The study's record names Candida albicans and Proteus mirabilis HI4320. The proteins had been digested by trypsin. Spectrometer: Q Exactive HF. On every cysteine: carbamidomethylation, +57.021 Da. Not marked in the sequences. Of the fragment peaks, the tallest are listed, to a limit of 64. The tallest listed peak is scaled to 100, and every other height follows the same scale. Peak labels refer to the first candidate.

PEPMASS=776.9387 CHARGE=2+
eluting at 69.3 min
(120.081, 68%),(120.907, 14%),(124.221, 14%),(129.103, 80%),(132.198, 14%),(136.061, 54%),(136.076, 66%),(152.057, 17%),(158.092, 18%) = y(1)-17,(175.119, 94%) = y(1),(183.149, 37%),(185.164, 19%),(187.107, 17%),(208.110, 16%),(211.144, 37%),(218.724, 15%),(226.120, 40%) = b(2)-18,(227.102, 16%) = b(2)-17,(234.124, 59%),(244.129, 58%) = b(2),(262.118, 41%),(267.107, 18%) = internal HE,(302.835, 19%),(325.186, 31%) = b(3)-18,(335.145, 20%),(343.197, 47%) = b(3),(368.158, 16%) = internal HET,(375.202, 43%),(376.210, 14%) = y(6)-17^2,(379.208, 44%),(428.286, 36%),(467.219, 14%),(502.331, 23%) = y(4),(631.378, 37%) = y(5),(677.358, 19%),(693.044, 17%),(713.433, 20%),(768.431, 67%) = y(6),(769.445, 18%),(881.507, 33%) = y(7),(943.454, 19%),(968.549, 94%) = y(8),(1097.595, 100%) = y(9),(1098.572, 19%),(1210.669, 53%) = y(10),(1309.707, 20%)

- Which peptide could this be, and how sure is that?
  KDVIESIHETLIR
ID confidence: 99%
Next best: none close